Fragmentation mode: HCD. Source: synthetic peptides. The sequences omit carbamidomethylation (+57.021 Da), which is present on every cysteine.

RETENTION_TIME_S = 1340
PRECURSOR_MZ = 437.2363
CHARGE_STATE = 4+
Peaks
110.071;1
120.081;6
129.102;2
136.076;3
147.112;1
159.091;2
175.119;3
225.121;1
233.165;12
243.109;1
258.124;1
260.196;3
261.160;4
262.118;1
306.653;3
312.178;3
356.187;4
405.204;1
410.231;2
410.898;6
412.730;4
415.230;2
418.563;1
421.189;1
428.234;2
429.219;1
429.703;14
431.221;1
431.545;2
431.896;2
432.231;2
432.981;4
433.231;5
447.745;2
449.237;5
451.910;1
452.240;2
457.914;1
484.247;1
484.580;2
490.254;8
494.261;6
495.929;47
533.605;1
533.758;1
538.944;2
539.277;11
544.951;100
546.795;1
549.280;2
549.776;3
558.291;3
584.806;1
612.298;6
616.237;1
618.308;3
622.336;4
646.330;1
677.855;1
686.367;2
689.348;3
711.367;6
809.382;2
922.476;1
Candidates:
- IFNQKQYIVYHHR (99%)
Elemental formula: C82H120N24O19; Monoisotopic mass: 1744.9162 Da; Precursor mass error: -0.0 ppm; Matched intensity: 73%; Measured neutral mass: 1744.916 Da; Residues the ladder does not order: none
Fragment annotation:
mz,ion
175.119,y1
312.178,y2
449.237,y3
225.121,y3^2
612.298,y4
306.653,y4^2
711.367,y5
356.187,y5^2
412.730,y6^2
494.261,y7^2
558.291,y8^2
622.336,y9^2
415.230,y9^3
686.367,y10^2
457.914,y10^3
495.929,y11^3
544.951,y12^3
261.160,b2
922.476,b7
549.776,y8-NH3^2
677.855,y10-NH3^2
233.165,a2
432.981,precursor-NH3^4
243.109,internal-NQ
262.118,internal-FN
110.071,immonium H
120.081,immonium F
136.076,immonium Y
433.231,precursor-NH3^4+i